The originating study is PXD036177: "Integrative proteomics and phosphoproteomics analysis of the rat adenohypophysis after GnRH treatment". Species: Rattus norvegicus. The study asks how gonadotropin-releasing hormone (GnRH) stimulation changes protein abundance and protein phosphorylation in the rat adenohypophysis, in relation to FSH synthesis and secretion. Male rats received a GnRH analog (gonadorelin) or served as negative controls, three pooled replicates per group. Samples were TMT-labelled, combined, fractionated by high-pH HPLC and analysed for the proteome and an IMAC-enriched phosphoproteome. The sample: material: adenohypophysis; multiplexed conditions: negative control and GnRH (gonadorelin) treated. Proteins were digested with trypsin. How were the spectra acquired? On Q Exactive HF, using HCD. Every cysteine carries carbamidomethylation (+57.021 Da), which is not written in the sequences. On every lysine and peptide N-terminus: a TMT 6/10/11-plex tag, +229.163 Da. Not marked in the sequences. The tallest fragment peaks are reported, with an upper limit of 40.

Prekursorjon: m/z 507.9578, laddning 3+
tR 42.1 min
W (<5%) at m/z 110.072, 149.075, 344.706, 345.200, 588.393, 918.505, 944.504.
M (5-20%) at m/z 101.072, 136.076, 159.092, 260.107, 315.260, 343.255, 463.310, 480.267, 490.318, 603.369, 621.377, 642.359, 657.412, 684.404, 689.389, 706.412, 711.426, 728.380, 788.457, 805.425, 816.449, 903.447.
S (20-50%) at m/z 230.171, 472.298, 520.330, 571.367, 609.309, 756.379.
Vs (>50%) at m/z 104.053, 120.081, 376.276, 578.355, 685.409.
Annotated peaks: 101.072 imm Q | 104.053 imm M | 230.171 whole tag | 260.107 int(MQ) | 315.260 a1 | 343.255 b1 | 345.200 y4-NH3++ | 376.276 y1 | 472.298 b2 | 571.367 b3 | 578.355 y3 | 657.412 a4 | 685.409 b4 | 689.389 y4-NH3 | 706.412 y4 | 788.457 a5 | 816.449 b5 | 944.504 b6
What it could be:
- LEVNMQAMK, 99%
Modifications: only the fixed ones
Elemental formula: C60[13C]8H118N14[15N]2O18S2
Cleavages seen: 7 of 8
Protein: Myosin-10 (Myh10, Q9JLT0)
Protein positions: 1565-1573
Measured neutral mass: 1520.852 Da